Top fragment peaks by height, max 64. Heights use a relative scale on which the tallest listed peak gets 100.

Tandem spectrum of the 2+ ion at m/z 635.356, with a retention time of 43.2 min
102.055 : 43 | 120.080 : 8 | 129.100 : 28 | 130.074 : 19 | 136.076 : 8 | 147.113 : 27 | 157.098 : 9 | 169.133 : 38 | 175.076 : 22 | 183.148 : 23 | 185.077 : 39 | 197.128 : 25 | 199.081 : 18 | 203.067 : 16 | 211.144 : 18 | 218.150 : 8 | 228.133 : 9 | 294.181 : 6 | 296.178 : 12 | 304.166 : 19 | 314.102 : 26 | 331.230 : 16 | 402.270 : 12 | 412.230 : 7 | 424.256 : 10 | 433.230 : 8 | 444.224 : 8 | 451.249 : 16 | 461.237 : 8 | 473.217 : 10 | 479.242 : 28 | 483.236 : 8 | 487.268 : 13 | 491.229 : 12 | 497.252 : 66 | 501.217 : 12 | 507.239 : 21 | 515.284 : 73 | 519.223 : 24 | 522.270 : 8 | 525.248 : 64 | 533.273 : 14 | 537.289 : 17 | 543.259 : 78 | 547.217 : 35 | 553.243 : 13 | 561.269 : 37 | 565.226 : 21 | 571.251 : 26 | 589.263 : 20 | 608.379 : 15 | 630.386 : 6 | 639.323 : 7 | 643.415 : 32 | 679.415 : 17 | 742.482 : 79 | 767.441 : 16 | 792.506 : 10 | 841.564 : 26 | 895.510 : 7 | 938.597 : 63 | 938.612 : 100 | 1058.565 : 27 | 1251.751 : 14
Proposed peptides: {"DSEPVVQLAALK": "secure"}
Mods: none
Elemental formula: C56H96N14O19
Calculated mass: 1268.6976 Da
Order not shown by the fragments: D1-S2, Q7-L8, A10-L11
Explained peaks: 147.11 [y1], 331.23 [y3], 402.27 [y4], 643.42 [y6], 742.48 [y7], 841.56 [y8], 938.60 [y9], 203.07 [b2], 129.10 [y1-H2O], 314.10 [b3-H2O], 102.06 [imm(E)]

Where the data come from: Protease used: trypsin.